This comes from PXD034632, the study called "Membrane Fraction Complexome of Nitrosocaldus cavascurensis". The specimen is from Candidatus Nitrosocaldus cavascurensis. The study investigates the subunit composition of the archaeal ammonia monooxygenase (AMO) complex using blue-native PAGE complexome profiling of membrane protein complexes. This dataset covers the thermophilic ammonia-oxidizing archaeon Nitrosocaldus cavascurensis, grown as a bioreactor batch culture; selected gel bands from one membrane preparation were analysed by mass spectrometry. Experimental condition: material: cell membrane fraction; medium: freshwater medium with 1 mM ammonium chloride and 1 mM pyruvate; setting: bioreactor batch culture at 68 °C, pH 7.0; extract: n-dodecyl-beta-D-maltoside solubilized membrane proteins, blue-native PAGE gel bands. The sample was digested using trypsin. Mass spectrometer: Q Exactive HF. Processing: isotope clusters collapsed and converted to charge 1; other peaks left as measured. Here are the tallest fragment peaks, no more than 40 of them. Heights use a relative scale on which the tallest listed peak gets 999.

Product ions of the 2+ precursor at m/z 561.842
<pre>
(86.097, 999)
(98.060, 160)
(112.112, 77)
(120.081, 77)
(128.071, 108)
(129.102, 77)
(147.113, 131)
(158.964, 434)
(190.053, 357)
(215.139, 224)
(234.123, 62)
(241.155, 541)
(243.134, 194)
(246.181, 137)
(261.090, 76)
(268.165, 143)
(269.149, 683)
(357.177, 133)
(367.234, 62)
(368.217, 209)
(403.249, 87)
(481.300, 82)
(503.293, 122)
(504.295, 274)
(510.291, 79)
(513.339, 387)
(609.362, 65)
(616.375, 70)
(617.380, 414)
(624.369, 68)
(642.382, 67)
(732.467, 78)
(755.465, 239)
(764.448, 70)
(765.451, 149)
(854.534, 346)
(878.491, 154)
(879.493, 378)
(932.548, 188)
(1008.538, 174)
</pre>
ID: [Delta:H(2)C(2)]-LEVLEPAVVK
Posterior probability: 85%
Other contenders: anything else (15%)
PTMs: an acetaldehyde adduct on the N-terminus
Intensity explained: 56%
Backbone bonds with an ion: 6 of 9
Source protein: Thermosome subunit (ths, A0A2K5ANY4)
Taxon: Candidatus Nitrosocaldus
Stretches of unproven order: L1-E2, P6-V8
Labelled peaks: 86.097 = immonium L/I, 269.149 = b2, 241.155 = a2, 513.339 = y5, 854.534 = y8, 755.465 = y7, 215.139 = internal-LE-CO, 368.217 = b3, 243.134 = internal-LE, 268.165 = internal-PAV, 246.181 = y2, 147.113 = y1, 481.300 = b4, 129.102 = y1-H2O, 112.112 = a1, 624.369 = y6-H2O, 642.382 = y6, 367.234 = internal-PAVV